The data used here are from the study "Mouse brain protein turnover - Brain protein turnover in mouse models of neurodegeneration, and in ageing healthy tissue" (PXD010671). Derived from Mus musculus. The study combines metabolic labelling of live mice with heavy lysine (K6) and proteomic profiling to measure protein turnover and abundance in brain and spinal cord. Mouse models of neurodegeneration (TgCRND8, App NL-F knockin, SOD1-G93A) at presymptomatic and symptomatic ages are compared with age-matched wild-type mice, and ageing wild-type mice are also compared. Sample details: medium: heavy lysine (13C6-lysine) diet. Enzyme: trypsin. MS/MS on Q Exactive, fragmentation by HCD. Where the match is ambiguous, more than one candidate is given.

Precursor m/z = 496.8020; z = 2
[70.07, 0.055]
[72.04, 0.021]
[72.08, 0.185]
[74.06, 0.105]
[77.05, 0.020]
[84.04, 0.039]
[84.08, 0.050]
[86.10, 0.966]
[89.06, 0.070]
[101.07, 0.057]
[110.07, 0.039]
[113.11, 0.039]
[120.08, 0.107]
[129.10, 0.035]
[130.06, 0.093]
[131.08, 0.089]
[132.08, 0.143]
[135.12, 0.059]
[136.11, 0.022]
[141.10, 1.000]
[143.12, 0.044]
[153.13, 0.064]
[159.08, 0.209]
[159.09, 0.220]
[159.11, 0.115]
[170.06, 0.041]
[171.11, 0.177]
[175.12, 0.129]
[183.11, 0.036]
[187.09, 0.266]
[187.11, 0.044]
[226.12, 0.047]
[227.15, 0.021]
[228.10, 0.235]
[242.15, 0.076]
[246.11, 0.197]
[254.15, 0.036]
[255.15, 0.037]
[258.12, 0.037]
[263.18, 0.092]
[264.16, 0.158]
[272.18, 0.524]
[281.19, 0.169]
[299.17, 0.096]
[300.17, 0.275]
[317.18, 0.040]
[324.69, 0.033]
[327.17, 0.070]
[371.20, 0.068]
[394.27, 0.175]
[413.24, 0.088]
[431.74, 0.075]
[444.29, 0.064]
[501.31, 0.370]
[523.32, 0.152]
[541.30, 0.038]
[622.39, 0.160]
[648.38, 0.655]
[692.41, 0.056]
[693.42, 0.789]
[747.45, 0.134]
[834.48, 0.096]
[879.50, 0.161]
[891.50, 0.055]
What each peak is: {"y1 +K[+6.0201]": 153.13, "y2 +Q": 281.19, "y3 +L": 394.27, "y4 +E": 523.32, "y5 +V": 622.39, "y6 +A": 693.42, "y7 +W": 879.50, "b2 +LW": 300.17, "y1-H2O": 135.12, "y1-NH3": 136.11, "y2-H2O": 263.18, "y2-NH3": 264.16, "y7-NH3^2+": 431.74, "a2": 272.18, "internal AV-CO": 143.12, "internal AV": 171.11, "internal LQ": 242.15, "internal WA": 258.12, "internal AVEL": 413.24, "V immonium": 72.08, "E-H2O immonium": 84.04, "L/I immonium": 86.10, "Q immonium": 101.07, "W immonium": 159.09}
Best candidate: LWAVELQK[+6.0201]
Reliability: 99%
Modifications: a heavy SILAC label on K8
Calculated mass: 991.5798 Da
Precursor error: +9.7 ppm
Bonds covered: 7 of 7
Taxon: Mus musculus
Order not fixed by the main ion series: none